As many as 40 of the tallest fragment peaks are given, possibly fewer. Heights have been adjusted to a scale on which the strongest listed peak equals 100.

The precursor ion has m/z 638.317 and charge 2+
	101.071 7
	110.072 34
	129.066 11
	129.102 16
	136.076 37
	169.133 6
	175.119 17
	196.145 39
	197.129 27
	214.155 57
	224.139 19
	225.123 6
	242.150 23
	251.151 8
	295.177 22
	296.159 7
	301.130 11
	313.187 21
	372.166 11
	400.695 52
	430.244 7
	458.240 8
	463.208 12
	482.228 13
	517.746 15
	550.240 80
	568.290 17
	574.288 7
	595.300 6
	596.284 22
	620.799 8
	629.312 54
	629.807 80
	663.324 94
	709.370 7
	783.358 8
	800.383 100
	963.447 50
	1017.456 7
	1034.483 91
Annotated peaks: 175.119 y1 +R | 463.208 y3 +C(cam)Q | 550.240 y4 +S | 663.324 y5 +L | 800.383 y6 +H | 400.695 y6 2+ | 963.447 y7 +Y | 482.228 y7 2+ | 1034.483 y8 +A | 517.746 y8 2+ | 574.288 y9 2+ +I | 242.150 b2 +QI | 313.187 b3 +A | 783.358 y6-NH3 | 1017.456 y8-NH3 | 224.139 b2-H2O | 225.123 b2-NH3 | 295.177 b3-H2O | 296.159 b3-NH3 | 458.240 b4-H2O | 595.300 b5-H2O | 596.284 b5-NH3 | 709.370 b6-NH3 | 101.071 a1 | 214.155 a2 | 629.312 precursor-H2O 2+ | 629.807 precursor-NH3 2+ | 251.151 HL internal | 301.130 YH internal | 372.166 AYH internal | 110.072 immonium H | 136.076 immonium Y
Proposed peptides: {"QIAYHLSC(cam)QR": "99%"}
PTMs: carbamidomethylation on C8 | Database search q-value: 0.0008 | Residues whose order the peaks leave open: C8-Q9

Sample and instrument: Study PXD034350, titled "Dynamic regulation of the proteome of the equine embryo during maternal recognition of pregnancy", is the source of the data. The sample material stems from Equus caballus. Conditions of this sample: material: embryo (conceptus). Enzyme: trypsin. Fragment spectra were generated by HCD and measured on Q Exactive HF.